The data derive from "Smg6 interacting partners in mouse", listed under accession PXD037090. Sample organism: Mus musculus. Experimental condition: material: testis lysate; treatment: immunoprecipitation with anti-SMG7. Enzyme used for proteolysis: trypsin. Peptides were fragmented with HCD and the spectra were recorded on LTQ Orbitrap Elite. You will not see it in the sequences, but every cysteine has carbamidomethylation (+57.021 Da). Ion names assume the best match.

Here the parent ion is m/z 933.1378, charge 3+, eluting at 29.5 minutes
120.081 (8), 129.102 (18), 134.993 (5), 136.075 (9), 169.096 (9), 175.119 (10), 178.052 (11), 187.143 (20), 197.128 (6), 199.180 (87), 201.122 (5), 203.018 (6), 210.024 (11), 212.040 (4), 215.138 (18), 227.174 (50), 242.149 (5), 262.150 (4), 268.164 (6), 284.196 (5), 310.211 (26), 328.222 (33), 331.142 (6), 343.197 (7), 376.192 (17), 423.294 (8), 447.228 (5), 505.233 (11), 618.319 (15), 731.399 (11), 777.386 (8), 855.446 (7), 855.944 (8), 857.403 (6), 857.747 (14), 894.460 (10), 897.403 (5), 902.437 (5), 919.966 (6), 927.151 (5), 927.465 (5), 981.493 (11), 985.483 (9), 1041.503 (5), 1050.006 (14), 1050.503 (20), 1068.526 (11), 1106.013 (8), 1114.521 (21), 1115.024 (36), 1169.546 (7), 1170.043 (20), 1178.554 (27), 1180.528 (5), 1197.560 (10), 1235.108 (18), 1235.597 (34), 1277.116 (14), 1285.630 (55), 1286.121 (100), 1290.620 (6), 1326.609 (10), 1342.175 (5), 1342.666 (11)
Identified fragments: 136.08 -> immonium Y, 175.12 -> y1+, 187.14 -> int(IT-CO), 197.13 -> int(IT-H2O), 199.18 -> a2+, 215.14 -> int(IT), 227.17 -> b2+, 242.15 -> int(LQ), 310.21 -> b3-H2O+, 328.22 -> b3+, 343.20 -> int(TLQ), 376.19 -> y3+, 423.29 -> b4-H2O+, 505.23 -> y4+, 618.32 -> y5+, 731.40 -> y6+, 777.39 -> y13++, 855.45 -> y14++, 855.94 -> b14-H2O++, 894.46 -> y7+, 919.97 -> y15++, 981.49 -> y8+, 985.48 -> y16++, 1041.50 -> y17-NH3++, 1050.01 -> y17++, 1050.50 -> y9-H2O+, 1068.53 -> y9+, 1106.01 -> y18-NH3++, 1114.52 -> y18++, 1115.02 -> y18++ isotope, 1169.55 -> y19-H2O++, 1170.04 -> y19-NH3++, 1178.55 -> y19++, 1180.53 -> y10-NH3+, 1197.56 -> y10+, 1235.11 -> y20++, 1277.12 -> y21-NH3++, 1285.63 -> y21++, 1286.12 -> y21++ isotope, 1326.61 -> y11+, 1342.18 -> y22++, 1342.67 -> y22++ isotope
Top candidate: IITLQEEMERVKEESSYLLESNR at M+1
P(correct): 0.90
Modifications: none | Formula: C119H198N32O43S | Calculated mass: 2795.4011 Da | Source protein: Protein RUFY3 (Rufy3, Q9D394) | Protein positions: 306-328 | Species: Mus musculus